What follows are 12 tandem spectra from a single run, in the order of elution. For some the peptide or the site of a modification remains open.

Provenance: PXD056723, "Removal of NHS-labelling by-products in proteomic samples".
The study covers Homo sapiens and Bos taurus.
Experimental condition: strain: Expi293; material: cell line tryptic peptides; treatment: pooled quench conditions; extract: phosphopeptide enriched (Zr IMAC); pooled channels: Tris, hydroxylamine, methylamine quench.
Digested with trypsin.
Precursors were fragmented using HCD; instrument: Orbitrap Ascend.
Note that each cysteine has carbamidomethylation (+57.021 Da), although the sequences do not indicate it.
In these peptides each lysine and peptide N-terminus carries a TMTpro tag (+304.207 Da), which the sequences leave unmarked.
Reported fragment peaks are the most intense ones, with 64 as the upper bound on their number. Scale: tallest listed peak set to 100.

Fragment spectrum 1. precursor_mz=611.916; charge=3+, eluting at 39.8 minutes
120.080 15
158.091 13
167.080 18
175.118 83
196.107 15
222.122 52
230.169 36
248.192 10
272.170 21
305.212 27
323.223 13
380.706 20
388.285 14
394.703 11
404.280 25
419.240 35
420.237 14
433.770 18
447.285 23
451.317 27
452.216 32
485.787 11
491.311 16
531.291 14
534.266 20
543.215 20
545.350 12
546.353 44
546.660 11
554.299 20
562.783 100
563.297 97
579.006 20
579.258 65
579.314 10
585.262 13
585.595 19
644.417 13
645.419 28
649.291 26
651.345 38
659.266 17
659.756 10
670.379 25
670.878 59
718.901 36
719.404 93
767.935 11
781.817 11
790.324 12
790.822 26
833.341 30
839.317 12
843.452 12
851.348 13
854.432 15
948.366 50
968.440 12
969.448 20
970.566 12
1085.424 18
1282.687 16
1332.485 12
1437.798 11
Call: VSCHDS[Phospho]DDDIMR, probability 99%
PTMs: phosphorylation on S6
Elemental formula: C63[13C]7H114N19[15N]2O30PS2
Bonds covered: 9 of 11
Protein match: Nucleolar protein 8 (NOL8, Q76FK4)
Ions assigned:
158.091 → y1-NH3
175.118 → y1
305.212 → whole tag
394.703 → b4^2+
404.280 → b1
419.240 → y3
452.216 → b5^2+
491.311 → b2
534.266 → y4
543.215 → y9-H3PO4^2+
579.258 → parent-H3PO4^3+
649.291 → y5
651.345 → b3
659.266 → b9-H3PO4^2+
833.341 → y7-H3PO4
948.366 → y8-H3PO4
1085.424 → y9-H3PO4
1332.485 → y11-H3PO4

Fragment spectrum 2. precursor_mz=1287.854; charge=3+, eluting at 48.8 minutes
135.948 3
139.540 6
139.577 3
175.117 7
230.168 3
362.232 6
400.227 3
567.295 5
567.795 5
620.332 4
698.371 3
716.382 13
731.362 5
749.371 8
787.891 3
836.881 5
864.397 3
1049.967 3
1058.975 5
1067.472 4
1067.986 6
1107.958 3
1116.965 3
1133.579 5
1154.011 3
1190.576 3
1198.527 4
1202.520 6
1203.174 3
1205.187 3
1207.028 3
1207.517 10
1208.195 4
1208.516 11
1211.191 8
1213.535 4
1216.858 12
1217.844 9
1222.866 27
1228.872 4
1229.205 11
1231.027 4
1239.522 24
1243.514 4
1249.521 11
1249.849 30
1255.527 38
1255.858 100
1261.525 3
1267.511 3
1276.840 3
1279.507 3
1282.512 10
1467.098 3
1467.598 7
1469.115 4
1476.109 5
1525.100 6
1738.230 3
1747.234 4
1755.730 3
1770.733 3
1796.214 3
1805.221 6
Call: GPTSS[Phospho]PCEEEGDEGEEDRTS[Phospho]DLRDEASSVTR, probability 50%; GPTSS[Phospho]PCEEEGDEGEEDRT[Phospho]SDLRDEASSVTR, probability 20%; GPTS[Phospho]SPCEEEGDEGEEDRTS[Phospho]DLRDEASSVTR, probability 10%; another sequence or form, probability 20%
Ions assigned under the best match:
175.117 → y1
362.232 → b1
567.295 → y10^2+
567.795 → y10^2+ isotope
620.332 → y6
716.382 → b5-H3PO4
731.362 → y7-H2O
749.371 → y7
787.891 → y14-H3PO4^2+
836.881 → y14^2+
864.397 → y8
1067.472 → y19-H3PO4^2+
1107.958 → y19-NH3^2+
1133.579 → y10

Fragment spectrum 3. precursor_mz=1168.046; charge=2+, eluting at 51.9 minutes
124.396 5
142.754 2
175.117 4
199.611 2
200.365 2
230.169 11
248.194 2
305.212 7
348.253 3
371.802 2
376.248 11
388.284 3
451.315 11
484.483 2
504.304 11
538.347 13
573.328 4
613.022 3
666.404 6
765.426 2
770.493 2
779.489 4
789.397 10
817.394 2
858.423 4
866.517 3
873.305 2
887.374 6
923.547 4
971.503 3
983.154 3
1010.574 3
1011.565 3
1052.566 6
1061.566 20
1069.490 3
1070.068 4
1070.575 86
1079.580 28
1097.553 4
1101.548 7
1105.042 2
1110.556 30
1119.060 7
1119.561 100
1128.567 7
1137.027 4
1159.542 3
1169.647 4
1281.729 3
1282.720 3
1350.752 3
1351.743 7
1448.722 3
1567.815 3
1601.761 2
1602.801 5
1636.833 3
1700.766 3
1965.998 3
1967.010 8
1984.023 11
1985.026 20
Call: AQS[Phospho]TDS[Phospho]LGTSGSLQSK, probability 95%
PTMs: phosphorylation on S3 and phosphorylation on S6
Elemental formula: C78[13C]14H159N21[15N]4O40P2
Bonds covered: 11 of 15
Ions assigned:
305.212 → whole tag
348.253 → a1
376.248 → b1
451.315 → y1
504.304 → b2
538.347 → y2
573.328 → b3-H3PO4
666.404 → y3
779.489 → y4
789.397 → b5-H3PO4
866.517 → y5
887.374 → b5
923.547 → y6
1010.574 → y7
1069.490 → b7-H3PO4
1119.060 → parent-H3PO4^2+
1159.542 → parent-NH3^2+
1281.729 → y10
1350.752 → y11-H3PO4
1448.722 → y11

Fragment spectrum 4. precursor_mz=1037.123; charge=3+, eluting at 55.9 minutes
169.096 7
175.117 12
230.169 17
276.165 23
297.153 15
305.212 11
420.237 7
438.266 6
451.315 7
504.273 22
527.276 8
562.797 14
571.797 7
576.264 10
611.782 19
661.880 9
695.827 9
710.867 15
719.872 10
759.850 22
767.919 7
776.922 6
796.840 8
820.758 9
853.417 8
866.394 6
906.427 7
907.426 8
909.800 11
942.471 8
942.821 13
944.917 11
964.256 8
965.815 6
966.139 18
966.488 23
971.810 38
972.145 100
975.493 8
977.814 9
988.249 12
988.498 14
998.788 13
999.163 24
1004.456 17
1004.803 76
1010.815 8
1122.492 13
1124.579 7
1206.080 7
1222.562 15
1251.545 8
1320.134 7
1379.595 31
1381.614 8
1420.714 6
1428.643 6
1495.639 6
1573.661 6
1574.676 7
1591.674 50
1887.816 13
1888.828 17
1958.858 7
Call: RRS[Phospho]S[Phospho]TVAPAQPDGAESEWTDVETR, probability 70%; RRSS[Phospho]T[Phospho]VAPAQPDGAESEWTDVETR, probability 10%; RRS[Phospho]ST[Phospho]VAPAQPDGAESEWTDVETR, probability 5%
Protein match: Kinesin-like protein KIF23 (KIF23, Q02241)
Ions assigned under the best match:
175.117 → y1
276.165 → y2
297.153 → int PAQ
305.212 → whole tag
504.273 → y4
527.276 → b6-H3PO4^2+
562.797 → b7-H3PO4^2+
576.264 → b6^2+
611.782 → b7^2+
695.827 → b9^2+
710.867 → b10-H3PO4^2+
759.850 → b10^2+
906.427 → y7
907.426 → y7 isotope
1122.492 → y9
1124.579 → b7-H3PO4
1222.562 → b7
1251.545 → y10
1379.595 → y12
1420.714 → b10-H3PO4
1573.661 → y14-H2O
1574.676 → y14-H2O isotope
1591.674 → y14
1887.816 → y17
1888.828 → y17 isotope
1958.858 → y18

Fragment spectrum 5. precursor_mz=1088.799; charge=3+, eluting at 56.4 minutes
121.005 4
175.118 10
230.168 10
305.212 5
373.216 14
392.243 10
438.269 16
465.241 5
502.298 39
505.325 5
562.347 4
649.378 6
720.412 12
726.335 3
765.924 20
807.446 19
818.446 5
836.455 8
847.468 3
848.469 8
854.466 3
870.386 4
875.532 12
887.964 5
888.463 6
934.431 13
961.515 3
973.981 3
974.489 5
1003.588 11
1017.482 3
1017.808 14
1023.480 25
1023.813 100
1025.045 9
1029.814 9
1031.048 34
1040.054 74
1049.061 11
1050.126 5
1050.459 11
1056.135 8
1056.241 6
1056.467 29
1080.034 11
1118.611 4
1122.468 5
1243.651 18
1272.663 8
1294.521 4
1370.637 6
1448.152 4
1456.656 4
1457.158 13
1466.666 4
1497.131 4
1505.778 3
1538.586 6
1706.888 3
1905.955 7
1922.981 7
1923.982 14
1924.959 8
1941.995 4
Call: CSSSSGGGS[Phospho]S[Phospho]GDEDGLELDGAPGGGKR, probability 35%; CSSSS[Phospho]GGGS[Phospho]SGDEDGLELDGAPGGGKR, probability 25%; CSSSS[Phospho]GGGSS[Phospho]GDEDGLELDGAPGGGKR, probability 15%; another sequence or form, probability 25%
Ions assigned under the best match:
175.118 → y1
305.212 → whole tag
438.269 → y6^2+
465.241 → b1
502.298 → y8^2+
726.335 → b4
765.924 → y13^2+
870.386 → b6
875.532 → y6
887.964 → y15^2+
888.463 → y15^2+ isotope
973.981 → y17^2+
974.489 → y17^2+ isotope
1003.588 → y8
1056.135 → parent-H3PO4^3+
1118.611 → y9

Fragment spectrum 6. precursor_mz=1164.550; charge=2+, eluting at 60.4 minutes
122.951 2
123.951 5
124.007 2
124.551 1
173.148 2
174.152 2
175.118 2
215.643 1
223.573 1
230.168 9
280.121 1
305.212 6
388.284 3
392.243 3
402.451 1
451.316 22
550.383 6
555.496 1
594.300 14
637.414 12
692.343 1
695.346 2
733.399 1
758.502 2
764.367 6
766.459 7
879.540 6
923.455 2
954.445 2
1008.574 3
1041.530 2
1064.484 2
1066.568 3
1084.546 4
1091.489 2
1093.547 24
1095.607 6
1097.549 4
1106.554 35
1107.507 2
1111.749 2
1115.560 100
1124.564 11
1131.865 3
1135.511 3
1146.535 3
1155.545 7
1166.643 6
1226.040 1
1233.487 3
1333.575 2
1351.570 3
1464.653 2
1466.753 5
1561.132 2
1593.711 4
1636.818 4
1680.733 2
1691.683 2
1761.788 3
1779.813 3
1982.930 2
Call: SSDTS[Phospho]GNEASEIESVK, probability 98%
PTMs: phosphorylation on S5
Elemental formula: C80[13C]14H157N20[15N]4O41P
Bonds covered: 12 of 15
Protein match: Centromere protein U (CENPU, Q71F23)
Ions assigned:
305.212 → whole tag
392.243 → b1
451.316 → y1
550.383 → y2
594.300 → b3
637.414 → y3
695.346 → b4
764.367 → b5-H3PO4
766.459 → y4
879.540 → y5
1008.574 → y6
1095.607 → y7
1115.560 → parent-H3PO4^2+
1135.511 → b9-H3PO4
1155.545 → parent-H2O^2+
1166.643 → y8
1233.487 → b9
1351.570 → b11-H3PO4
1464.653 → b12-H3PO4
1466.753 → y11
1593.711 → b13-H3PO4
1636.818 → y13-H3PO4
1680.733 → b14-H3PO4
1691.683 → b13
1779.813 → b15-H3PO4

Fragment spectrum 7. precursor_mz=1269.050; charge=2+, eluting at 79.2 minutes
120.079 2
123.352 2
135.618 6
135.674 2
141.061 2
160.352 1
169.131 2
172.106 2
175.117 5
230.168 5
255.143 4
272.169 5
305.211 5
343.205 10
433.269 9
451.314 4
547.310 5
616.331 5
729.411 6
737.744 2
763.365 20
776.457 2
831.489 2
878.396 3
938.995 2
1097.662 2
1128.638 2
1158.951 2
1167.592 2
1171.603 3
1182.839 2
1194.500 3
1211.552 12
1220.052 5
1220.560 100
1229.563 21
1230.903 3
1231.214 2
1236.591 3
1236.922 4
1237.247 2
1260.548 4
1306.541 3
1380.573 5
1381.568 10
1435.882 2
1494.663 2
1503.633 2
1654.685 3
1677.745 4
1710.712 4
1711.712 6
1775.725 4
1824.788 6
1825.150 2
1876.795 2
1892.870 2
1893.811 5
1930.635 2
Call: QNS[Phospho]LGCIGECGVDSGFEAPR, probability 99%
PTMs: phosphorylation on S3
Elemental formula: C95[13C]7H163N28[15N]2O39PS2
Bonds covered: 10 of 19
Ions assigned:
120.079 → imm(F)
175.117 → y1
255.143 → y2-NH3
272.169 → y2
305.211 → whole tag
343.205 → y3
433.269 → b1
547.310 → b2
616.331 → b3-H3PO4
729.411 → b4-H3PO4
763.365 → y7
878.396 → y8
1194.500 → y11
1220.052 → parent-H3PO4^2+
1380.573 → y13
1710.712 → y16
1711.712 → y16 isotope

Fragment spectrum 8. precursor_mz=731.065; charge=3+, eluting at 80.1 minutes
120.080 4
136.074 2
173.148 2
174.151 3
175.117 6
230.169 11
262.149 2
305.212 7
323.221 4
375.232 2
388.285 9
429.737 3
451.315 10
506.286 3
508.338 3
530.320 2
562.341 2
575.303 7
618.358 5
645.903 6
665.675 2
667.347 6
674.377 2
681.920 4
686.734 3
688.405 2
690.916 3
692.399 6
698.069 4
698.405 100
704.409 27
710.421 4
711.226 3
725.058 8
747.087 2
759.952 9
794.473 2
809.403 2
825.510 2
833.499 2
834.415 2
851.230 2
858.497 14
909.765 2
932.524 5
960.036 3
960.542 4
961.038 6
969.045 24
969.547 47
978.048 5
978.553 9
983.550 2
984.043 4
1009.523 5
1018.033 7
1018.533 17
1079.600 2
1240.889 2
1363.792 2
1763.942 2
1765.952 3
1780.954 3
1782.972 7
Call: SNS[Phospho]VEKPVSSILSR, probability 98%
PTMs: phosphorylation on S3
Elemental formula: C79[13C]14H162N21[15N]4O32P
Bonds covered: 8 of 13
Protein match: Ena/VASP-like protein (EVL, Q9UI08)
Ions assigned:
175.117 → y1
262.149 → y2
305.212 → whole tag
375.232 → y3
506.286 → b2
575.303 → b3-H3PO4
618.358 → b6-H3PO4^2+
645.903 → y9^2+
667.347 → b6^2+
674.377 → b4-H3PO4
698.405 → parent-H3PO4^3+
710.421 → y10^2+
725.058 → parent-H2O^3+
759.952 → y11^2+
794.473 → y12-H3PO4^2+
858.497 → y8

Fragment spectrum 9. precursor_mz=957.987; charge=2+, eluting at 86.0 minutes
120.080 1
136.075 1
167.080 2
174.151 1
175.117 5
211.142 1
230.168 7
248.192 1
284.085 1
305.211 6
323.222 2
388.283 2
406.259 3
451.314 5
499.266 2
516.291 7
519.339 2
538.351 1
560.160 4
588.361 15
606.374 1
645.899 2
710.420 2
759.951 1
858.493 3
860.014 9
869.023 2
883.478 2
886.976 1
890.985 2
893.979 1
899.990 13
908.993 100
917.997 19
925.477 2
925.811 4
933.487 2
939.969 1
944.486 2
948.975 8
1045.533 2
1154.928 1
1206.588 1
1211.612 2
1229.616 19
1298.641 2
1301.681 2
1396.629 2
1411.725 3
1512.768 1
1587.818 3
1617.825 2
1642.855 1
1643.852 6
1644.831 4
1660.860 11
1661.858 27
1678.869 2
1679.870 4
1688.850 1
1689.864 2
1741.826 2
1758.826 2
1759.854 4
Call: TIS[Phospho]PSTSNNIPLMR, probability 95%
PTMs: phosphorylation on S3
Elemental formula: C72[13C]7H137N20[15N]2O28PS
Bonds covered: 7 of 13
Ions assigned:
175.117 → y1
211.142 → int IP
305.211 → whole tag
406.259 → b1
499.266 → y4-NH3
516.291 → y4
519.339 → b2
588.361 → b3-H3PO4
908.993 → parent-H3PO4^2+
944.486 → y8
948.975 → parent-H2O^2+
1045.533 → y9
1211.612 → y11-H2O
1229.616 → y11
1298.641 → y12-H3PO4
1301.681 → b10-H3PO4
1396.629 → y12
1411.725 → y13-H3PO4
1642.855 → b13-H3PO4

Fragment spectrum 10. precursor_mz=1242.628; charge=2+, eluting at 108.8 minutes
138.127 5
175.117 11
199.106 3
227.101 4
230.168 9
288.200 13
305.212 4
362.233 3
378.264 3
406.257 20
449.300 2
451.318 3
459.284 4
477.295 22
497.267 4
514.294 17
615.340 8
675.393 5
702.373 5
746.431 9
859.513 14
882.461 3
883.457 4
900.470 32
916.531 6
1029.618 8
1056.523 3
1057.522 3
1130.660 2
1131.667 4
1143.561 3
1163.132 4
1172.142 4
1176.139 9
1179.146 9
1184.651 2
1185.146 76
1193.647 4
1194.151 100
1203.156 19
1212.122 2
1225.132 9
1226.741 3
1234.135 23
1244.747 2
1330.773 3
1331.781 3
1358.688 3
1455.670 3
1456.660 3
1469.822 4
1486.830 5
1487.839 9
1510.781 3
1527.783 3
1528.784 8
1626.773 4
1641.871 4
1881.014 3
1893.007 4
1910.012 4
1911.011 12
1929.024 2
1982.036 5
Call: TAPTALGITLSSS[Phospho]PTSTPELR, probability 85%; TAPTALGITLSS[Phospho]SPTSTPELR, probability 5%
PTMs: phosphorylation on S13
Elemental formula: C98[13C]7H180N25[15N]2O39P
Bonds covered: 15 of 20
Protein match: Multiple PDZ domain protein (MPDZ, O75970)
Ions assigned under the best match:
175.117 → y1
199.106 → int PT
227.101 → int PE
288.200 → y2
305.212 → whole tag
378.264 → a1
406.257 → b1
449.300 → a2
459.284 → b2-H2O
477.295 → b2
497.267 → y4-NH3
514.294 → y4
615.340 → y5
675.393 → b4
702.373 → y6
746.431 → b5
859.513 → b6
882.461 → y8-H2O
900.470 → y8
916.531 → b7
1029.618 → b8
1056.523 → y10-H3PO4
1057.522 → y10-H3PO4 isotope
1130.660 → b9
1143.561 → y11-H3PO4
1193.647 → parent-H3PO4^2+
1234.135 → parent-NH3^2+
1330.773 → b11
1331.781 → b11 isotope
1455.670 → y13
1486.830 → b13-H3PO4
1527.783 → y15-H3PO4
1910.012 → y19-H3PO4

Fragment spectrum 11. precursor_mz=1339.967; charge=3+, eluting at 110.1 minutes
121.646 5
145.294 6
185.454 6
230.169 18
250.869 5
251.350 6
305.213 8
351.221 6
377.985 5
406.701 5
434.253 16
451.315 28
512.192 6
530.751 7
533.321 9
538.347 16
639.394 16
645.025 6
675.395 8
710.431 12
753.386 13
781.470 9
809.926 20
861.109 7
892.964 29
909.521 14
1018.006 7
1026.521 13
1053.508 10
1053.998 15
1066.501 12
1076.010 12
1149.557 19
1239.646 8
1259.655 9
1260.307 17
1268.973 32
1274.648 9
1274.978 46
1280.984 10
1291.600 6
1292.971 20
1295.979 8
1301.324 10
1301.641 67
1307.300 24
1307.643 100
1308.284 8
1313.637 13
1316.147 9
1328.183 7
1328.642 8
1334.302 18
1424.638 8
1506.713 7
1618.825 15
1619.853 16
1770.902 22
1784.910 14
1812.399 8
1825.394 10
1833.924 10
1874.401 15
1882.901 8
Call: EVAATEEDVTRLPS[Phospho]PTS[Phospho]PFSSLSQDQAATSK, probability 85%; another sequence or form, probability 15%
PTMs: phosphorylation on S14 and phosphorylation on S17
Elemental formula: C153[13C]14H273N39[15N]4O66P2
Bonds covered: 15 of 30
Protein match: LIM domain only protein 7 (LMO7, Q8WWI1)
Ions assigned:
305.213 → whole tag
434.253 → b1
451.315 → y1
533.321 → b2
538.347 → y2
639.394 → y3
675.395 → b4
710.431 → y4
753.386 → b11^2+
781.470 → y5
809.926 → b12^2+
892.964 → b14-H3PO4^2+
909.521 → y6
1149.557 → b8
1239.646 → y9
1307.300 → parent-H3PO4^3+
1307.643 → parent-H3PO4^3+ isotope
1334.302 → parent-NH3^3+
1424.638 → b23-H2O^2+
1770.902 → y14
1784.910 → b14-H3PO4
1882.901 → b14

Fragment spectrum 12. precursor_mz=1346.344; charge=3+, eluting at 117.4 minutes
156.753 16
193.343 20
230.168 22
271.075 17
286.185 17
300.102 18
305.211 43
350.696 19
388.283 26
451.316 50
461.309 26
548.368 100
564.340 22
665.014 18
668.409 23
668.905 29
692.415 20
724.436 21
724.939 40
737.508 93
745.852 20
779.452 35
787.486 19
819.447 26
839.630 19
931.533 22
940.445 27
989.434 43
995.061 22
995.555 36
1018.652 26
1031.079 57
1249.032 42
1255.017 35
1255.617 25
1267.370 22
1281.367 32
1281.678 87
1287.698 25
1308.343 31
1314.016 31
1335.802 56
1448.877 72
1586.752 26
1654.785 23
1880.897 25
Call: KPSLVSDLPWEGAAPQS[Phospho]PSFSGSEDSGSPK, probability 30%; KPSLVSDLPWEGAAPQSPSFS[Phospho]GSEDSGSPK, probability 20%; KPSLVSDLPWEGAAPQSPSFSGS[Phospho]EDSGSPK, probability 20%; KPSLVSDLPWEGAAPQSPS[Phospho]FSGSEDSGSPK, probability 15%
Ions assigned under the best match:
305.211 → whole tag
451.316 → y1
548.368 → y2
668.409 → b7^2+
668.905 → b7^2+ isotope
692.415 → y4
724.939 → b8^2+
737.508 → b1
779.452 → y5
940.445 → y16-H3PO4^2+
989.434 → y16^2+
995.061 → b13^2+
995.555 → b13^2+ isotope
1335.802 → b7
1448.877 → b8
1654.785 → y14-H3PO4